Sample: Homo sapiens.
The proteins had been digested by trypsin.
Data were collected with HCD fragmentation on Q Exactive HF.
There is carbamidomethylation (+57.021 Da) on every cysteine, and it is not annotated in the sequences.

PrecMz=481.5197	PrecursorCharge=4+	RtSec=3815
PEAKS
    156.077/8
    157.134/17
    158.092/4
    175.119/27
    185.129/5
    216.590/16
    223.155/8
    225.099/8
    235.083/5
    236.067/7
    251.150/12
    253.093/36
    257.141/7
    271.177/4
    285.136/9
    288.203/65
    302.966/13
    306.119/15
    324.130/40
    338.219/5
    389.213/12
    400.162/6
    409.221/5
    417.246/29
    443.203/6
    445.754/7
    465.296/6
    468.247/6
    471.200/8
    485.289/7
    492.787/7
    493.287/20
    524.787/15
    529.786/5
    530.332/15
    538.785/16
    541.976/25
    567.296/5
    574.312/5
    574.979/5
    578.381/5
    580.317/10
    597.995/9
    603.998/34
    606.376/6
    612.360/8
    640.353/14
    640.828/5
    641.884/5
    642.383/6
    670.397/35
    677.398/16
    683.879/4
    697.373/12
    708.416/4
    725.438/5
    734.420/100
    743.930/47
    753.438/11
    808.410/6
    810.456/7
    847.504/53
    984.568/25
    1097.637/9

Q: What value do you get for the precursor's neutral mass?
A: Taking the proton mass 1.00728 off the m/z and then multiplying by 4 gives 1922.050 Da.

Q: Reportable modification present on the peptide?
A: No, none to report.

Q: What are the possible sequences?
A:
1. LADHFGGKLHLGFIEIR [0.99]

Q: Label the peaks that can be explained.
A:
* 175.119 = y1
* 288.203 = y2
* 417.246 = y3
* 530.332 = y4
* 677.398 = y5
* 734.420 = y6
* 847.504 = y7
* 984.568 = y8
* 492.787 = y8^2
* 641.884 = y11^2
* 670.397 = y12^2
* 743.930 = y13^2
* 541.976 = y14^3
* 580.317 = y15^3
* 603.998 = y16^3
* 185.129 = b2
* 538.785 = b10^2
* 697.373 = b13^2
* 158.092 = y1-NH3
* 271.177 = y2-NH3
* 808.410 = b8-H2O
* 529.786 = b10-H2O^2
* 157.134 = a2
* 223.155 = internal LH-CO
* 225.099 = internal DH-CO
* 251.150 = internal LH
* 253.093 = internal DH
* 257.141 = internal HF-CO
* 285.136 = internal HF
* 324.130 = internal ADH
* 400.162 = internal DHF
* 471.200 = internal ADHF
* 642.383 = y11^2+i

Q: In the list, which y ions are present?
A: y1, y2, y3, y4, y5, y6, y7, y8, y11, y12, y13, y14, y15 and y16.

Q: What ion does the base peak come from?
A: That peak, m/z 734.420, is y6: the last 6 residues (GFIEIR), charge 1+.

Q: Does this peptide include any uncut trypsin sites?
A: Missed after K8; count 1.